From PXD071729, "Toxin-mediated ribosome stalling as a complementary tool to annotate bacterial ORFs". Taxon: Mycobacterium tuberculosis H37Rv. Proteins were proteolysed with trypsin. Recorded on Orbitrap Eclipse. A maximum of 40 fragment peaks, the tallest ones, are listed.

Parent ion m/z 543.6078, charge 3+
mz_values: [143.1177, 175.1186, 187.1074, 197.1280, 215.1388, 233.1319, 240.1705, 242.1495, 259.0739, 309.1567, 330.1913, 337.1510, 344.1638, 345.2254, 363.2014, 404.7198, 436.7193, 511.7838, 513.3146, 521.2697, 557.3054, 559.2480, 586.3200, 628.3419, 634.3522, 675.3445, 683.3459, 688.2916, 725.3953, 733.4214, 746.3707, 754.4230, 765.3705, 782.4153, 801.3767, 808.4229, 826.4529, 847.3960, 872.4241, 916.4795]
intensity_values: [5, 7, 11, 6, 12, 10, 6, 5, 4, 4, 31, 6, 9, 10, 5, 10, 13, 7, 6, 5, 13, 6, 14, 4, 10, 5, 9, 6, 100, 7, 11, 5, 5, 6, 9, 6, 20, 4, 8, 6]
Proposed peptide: VGARPDSVTC(cam)PDNLK, probability 0.90
Modifications: carbamidomethylation on C10
Error: +1.7 ppm
Matched intensity: 10%
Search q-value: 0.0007
Protein: DUF4333 domain-containing protein (Rv3033, I6YAY5)
Protein positions: 125-139
Protein's organism: Mycobacterium tuberculosis
Stretches of unproven order: G2-S7, T9-C10, P11-K15
Fragment matches:
y5: 586.3200
b7: 683.3459
a8: 754.4230
y14²⁺: 765.3705
b8: 782.4153
y7: 847.3960
Likely co-fragmented peptide: ITM(ox)PAPDGIR/2 at m/z 543.78, with y1 175.1186, b2 215.1388, y3 345.2254, y5 557.3054, y6 628.3419, y7 725.3953, y8 872.4241